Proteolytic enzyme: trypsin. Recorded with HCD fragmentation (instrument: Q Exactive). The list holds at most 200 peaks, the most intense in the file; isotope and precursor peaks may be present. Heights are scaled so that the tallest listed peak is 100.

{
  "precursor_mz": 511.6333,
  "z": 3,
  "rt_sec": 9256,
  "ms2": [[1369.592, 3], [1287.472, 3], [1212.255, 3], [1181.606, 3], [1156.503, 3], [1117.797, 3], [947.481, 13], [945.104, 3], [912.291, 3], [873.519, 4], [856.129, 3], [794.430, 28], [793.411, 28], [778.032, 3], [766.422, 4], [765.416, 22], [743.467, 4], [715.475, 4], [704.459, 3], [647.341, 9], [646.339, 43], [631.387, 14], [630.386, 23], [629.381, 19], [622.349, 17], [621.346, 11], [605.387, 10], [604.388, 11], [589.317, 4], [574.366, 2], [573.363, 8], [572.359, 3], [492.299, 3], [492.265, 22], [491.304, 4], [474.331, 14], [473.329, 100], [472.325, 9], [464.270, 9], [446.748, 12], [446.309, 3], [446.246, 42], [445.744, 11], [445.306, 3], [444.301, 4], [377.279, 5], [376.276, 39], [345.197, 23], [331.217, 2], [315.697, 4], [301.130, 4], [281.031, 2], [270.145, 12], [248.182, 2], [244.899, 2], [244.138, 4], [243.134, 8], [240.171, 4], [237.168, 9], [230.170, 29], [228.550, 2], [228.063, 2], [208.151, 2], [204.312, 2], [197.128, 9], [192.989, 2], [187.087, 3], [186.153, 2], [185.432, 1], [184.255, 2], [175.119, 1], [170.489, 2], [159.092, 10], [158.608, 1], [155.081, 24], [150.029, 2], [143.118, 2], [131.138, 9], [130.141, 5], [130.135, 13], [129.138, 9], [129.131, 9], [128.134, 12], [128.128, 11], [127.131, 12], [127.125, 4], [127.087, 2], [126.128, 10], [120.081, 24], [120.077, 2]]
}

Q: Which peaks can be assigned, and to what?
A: 376.276 y1 | 473.329 y2 | 237.168 y2++ | 345.197 b1 | 492.265 b2 | 589.317 b3 | 646.339 b4 | 793.411 b5 | 947.481 b7 | 464.270 a2 | 765.416 a5 | 127.087 int. PG-CO | 155.081 int. PG | 120.081 immonium F | 230.170 tag ion | 126.128 reporter | 127.125 reporter | 127.131 reporter | 128.128 reporter | 128.134 reporter | 129.131 reporter | 129.138 reporter | 130.135 reporter | 130.141 reporter | 131.138 reporter | 377.279 y1 M+1 | 474.331 y2 M+1 | 647.341 b4 M+1 | 766.422 a5 M+1

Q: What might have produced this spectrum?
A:
1) [+229.1629]-DFPGFPGIPK[+229.1629] (0.99)

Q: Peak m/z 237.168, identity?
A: The identity of the m/z 237.168 peak is y2++: the last 2 residues (PK), charge 2+.